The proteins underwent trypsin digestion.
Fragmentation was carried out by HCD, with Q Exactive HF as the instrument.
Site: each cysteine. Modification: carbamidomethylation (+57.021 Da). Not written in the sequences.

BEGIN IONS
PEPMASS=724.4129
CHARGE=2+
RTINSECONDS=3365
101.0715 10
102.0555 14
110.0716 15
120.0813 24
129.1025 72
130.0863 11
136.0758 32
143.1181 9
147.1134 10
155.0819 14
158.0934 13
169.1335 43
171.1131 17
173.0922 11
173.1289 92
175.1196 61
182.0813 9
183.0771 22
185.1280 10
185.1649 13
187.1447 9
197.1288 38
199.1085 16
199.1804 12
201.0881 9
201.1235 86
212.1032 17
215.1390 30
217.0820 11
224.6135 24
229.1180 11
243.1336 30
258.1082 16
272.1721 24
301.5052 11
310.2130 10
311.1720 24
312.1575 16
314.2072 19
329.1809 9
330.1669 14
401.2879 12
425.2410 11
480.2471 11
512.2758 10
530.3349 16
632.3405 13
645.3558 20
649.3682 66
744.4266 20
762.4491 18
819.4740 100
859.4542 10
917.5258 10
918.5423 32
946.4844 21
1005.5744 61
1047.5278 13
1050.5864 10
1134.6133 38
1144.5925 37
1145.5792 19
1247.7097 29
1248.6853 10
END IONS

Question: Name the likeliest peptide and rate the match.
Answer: TVLESVGLPLTYR
Estimated probability: 0.99
Alternative assignments: none

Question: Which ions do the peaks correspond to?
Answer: imm(E) (102.0555); imm(Y) (136.0758); int(GL-28) (143.1181); y1-17 (158.0934); int(GL) (171.1131); a2 (173.1289); y1 (175.1196); int(LT-28) (187.1447); int(LT-18) (197.1288); b2 (201.1235); int(LT) (215.1390); int(ES) (217.0820); int(LE) (243.1336); int(LES-18) (312.1575); b3 (314.2072); int(LES) (330.1669); b4-18 (425.2410); b5-18 (512.2758); y5-17 (632.3405); y5 (649.3682); y6 (762.4491); y7 (819.4740); y8 (918.5423); y9 (1005.5744); y10 (1134.6133); y11 (1247.7097)

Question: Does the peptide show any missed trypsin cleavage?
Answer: Zero.

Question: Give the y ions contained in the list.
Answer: y1, y5, y6, y7, y8, y9, y10 and y11.

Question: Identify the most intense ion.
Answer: At m/z 819.4740 the ion is y7, which denotes the last 7 residues (GLPLTYR), charge 1+.